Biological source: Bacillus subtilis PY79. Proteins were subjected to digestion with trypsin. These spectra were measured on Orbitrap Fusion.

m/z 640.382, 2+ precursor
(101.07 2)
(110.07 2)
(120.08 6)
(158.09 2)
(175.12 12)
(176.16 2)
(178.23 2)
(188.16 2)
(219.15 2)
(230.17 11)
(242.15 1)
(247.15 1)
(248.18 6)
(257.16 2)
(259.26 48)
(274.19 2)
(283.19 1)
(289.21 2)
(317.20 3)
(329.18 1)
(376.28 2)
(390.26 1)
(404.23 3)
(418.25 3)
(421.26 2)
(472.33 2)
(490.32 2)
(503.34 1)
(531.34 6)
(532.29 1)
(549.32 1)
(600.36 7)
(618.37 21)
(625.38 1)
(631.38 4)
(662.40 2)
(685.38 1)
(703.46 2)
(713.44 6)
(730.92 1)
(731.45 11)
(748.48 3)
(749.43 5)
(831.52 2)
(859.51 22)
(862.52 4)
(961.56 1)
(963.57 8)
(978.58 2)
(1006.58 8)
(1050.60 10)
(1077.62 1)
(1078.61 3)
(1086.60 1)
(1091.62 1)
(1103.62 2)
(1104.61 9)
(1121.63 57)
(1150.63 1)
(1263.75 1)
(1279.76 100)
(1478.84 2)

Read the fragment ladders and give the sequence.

Converting the precursor at m/z 640.382 (2+) to neutral mass gives 1278.749 Da.

We read the y series from the C-terminus, starting from water plus a proton (19.018):
y1 175.12: +156.10 = R
y2 274.19: +99.07 = V
y3 421.26: +147.07 = F
y4 549.32: +128.06 = Q
y5 662.40: +113.08 = L/I
y6 749.43: +87.03 = S
y7 862.52: +113.09 = L/I
y8 963.57: +101.05 = T
Delta (MH+ - last y): 316.19 = S with the terminal +229.16

b-ion ladder, read starting at the N-terminus, from a single proton (1.007):
b1 317.20: +316.19 = S with the terminal +229.16
b2 418.25: +101.05 = T
b3 531.34: +113.09 = L/I
b4 618.37: +87.03 = S
b5 731.45: +113.08 = L/I
b6 859.51: +128.06 = Q
b7 1006.58: +147.07 = F
From the end of the b ladder to the whole peptide (MH+, less water): 255.17 = maybe R + V; order not shown

The match is the peptide (tmt)-STLSLQFVR. Its calculated mass is 1278.750 Da. Telling L from I takes more than these masses.

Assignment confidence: high
Assigned peaks: 175.12 [y1]; 274.19 [y2]; 421.26 [y3]; 549.32 [y4]; 662.40 [y5]; 749.43 [y6]; 862.52 [y7]; 963.57 [y8]; 317.20 [b1]; 418.25 [b2]; 531.34 [b3]; 618.37 [b4]; 731.45 [b5]; 859.51 [b6]; 1006.58 [b7]; 158.09 [y1-NH3]; 257.16 [y2-NH3]; 404.23 [y3-NH3]; 532.29 [y4-NH3]; 600.36 [b4-H2O]; 713.44 [b5-H2O]; 289.21 [a1]; 390.26 [a2]; 503.34 [a3]; 703.46 [a5]; 831.52 [a6]; 978.58 [a7]; 631.38 [precursor-H2O++]; 1279.76 [precursor]; 329.18 [internal SLQ]; 101.07 [imm(Q)]; 120.08 [imm(F)]; 230.17 [cleaved tag]